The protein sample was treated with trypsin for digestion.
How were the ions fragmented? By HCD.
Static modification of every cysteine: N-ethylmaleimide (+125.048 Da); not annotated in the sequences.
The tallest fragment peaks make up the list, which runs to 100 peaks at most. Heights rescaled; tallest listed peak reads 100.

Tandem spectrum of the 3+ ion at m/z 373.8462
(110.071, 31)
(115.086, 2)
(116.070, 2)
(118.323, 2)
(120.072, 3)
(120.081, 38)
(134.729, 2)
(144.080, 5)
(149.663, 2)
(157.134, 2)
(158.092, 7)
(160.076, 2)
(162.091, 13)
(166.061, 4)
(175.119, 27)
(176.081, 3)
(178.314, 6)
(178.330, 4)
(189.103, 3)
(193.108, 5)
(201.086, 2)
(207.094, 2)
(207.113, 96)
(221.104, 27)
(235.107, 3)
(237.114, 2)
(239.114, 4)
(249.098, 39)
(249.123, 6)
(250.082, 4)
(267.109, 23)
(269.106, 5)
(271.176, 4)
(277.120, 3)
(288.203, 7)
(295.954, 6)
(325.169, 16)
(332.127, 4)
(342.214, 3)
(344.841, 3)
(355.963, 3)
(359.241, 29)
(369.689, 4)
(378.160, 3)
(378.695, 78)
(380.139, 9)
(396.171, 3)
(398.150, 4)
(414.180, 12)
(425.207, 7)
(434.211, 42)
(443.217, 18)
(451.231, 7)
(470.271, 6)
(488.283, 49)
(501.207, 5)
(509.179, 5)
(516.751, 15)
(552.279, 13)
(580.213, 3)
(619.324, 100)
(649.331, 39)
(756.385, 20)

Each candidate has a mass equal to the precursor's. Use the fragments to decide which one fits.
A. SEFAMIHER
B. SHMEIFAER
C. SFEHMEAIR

SFEHMEAIR (C).

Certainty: 0.99
Assignments: 110.071 imm(H), 120.081 imm(F), 158.092 y1-NH3, 175.119 y1, 201.086 internal EA, 207.113 a2, 235.107 b2, 239.114 internal EH-CO, 249.098 internal EH-H2O, 249.123 internal FE-CO, 267.109 internal EH, 269.106 internal HM, 271.176 y2-NH3, 277.120 internal FE, 288.203 y2, 332.127 internal MEA, 342.214 y3-NH3, 359.241 y3, 369.689 y6-H2O++, 378.695 y6++, 380.139 internal EHM-H2O, 398.150 internal EHM, 414.180 internal FEH, 434.211 y7-H2O++, 443.217 y7++, 470.271 y4-H2O, 488.283 y4, 501.207 b4, 516.751 y8++, 619.324 y5, 756.385 y6